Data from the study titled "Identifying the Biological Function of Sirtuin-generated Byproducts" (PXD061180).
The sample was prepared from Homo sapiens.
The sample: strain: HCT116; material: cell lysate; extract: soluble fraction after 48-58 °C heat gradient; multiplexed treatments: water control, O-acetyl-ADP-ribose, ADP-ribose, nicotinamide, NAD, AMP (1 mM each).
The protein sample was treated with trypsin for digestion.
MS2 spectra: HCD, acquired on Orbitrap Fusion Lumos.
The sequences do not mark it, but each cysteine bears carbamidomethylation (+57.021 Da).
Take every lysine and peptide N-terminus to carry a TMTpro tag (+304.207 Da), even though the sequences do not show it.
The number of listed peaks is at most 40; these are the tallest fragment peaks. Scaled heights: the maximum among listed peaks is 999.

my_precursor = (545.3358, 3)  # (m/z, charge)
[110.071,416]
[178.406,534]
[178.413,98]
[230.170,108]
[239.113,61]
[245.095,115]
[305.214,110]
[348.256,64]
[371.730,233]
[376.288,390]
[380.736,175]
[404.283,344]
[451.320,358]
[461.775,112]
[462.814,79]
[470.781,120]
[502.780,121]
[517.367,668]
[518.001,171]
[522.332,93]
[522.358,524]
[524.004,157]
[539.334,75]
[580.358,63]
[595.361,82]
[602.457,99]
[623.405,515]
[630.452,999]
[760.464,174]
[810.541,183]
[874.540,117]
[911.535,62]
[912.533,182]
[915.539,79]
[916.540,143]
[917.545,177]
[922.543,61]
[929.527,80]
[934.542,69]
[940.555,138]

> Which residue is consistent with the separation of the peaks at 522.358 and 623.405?
The step is 101.047; threonine (T) has residue mass 101.048 and matches it.

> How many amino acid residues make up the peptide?
It contains 9 residues.

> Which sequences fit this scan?
VLIPM[+15.9949]HTAK
Assignment confidence: confident

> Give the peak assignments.
110.071 → imm H
239.113 → int HT
245.095 → int PM[+15.9949]
305.214 → cleaved tag
371.730 → y4-H2O++
376.288 → a1+
380.736 → y4++
404.283 → b1+
451.320 → y1+
470.781 → y6-CH4SO++
502.780 → y6++
517.367 → b2+
522.358 → y2+
524.004 → parent-CH4SO+++
539.334 → parent-H2O+++
602.457 → a3+
623.405 → y3+
630.452 → b3+
760.464 → y4+
810.541 → b5-CH4SO+
874.540 → b5+
940.555 → y6-CH4SO+

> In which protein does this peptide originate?
Serine/threonine-protein phosphatase 2A 56 kDa regulatory subunit alpha isoform (PPP2R5A, Q15172), residues 275 to 283.

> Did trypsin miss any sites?
There are none.

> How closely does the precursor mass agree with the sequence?
The theoretical m/z is 545.3367, which gives an error of -1.6 ppm.

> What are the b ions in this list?
b1, b2, b3 and b5.